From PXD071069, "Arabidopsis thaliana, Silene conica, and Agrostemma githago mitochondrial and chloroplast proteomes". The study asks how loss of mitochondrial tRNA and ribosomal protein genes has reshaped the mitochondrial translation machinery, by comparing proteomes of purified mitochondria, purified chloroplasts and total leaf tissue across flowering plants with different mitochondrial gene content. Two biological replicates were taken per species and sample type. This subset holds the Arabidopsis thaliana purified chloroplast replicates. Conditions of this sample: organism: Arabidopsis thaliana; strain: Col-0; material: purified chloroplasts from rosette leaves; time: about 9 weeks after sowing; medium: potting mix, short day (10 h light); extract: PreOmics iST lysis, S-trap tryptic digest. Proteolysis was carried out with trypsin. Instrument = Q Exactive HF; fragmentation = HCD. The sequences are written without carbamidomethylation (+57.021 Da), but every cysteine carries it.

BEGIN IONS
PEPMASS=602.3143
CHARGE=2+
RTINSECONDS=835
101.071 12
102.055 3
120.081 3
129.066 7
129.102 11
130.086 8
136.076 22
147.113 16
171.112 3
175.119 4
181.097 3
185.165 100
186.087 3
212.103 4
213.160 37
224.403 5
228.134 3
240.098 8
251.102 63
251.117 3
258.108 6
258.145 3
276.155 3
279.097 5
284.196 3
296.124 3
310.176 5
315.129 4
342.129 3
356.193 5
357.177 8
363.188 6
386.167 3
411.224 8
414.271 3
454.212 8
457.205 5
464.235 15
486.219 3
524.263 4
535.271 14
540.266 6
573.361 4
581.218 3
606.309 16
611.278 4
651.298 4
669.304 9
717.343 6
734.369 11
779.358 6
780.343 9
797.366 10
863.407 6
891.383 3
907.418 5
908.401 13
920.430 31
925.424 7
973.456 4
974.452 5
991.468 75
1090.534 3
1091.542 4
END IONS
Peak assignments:
101.07 → Q immonium
102.06 → E immonium
129.07 → internal AG
129.10 → y1-H2O+
130.09 → y1-NH3+
147.11 → y1+
171.11 → internal VA
185.17 → a2+
213.16 → b2+
228.13 → internal VAG
240.10 → internal EQ-H2O
258.11 → internal EQ
258.15 → y2-H2O+
276.16 → y2+
284.20 → b3+
315.13 → internal GEQ
357.18 → internal VAGE
363.19 → y3+
386.17 → internal AGEQ
464.24 → y4+
535.27 → y5+
606.31 → y6+
717.34 → y7-NH3+
734.37 → y7+
863.41 → y8+
920.43 → y9+
973.46 → y10-H2O+
974.45 → y10-H2O+ isotope
991.47 → y10+
1090.53 → y11+
Putative IDs:
1) LVAGEQAATSEK 0.99
Mods: none | Formula: C50H86N14O20 | Theoretical neutral mass: 1202.6143 Da | Precursor mass error: -0.2 ppm | Share of listed intensity explained: 63% | Bond coverage: 11 of 11 | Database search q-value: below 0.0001 | Protein match: (thale cress) hypothetical protein (At3g29240, A0A384KBC8) | Position in protein: 85-96
Looks chimeric with: DYQQEETYK/2 at m/z 602.26, with b2+ 279.10, y2+ 310.18, y3+ 411.22, y4+ 540.27, y5+ 669.30, y6+ 797.37, y7+ 925.42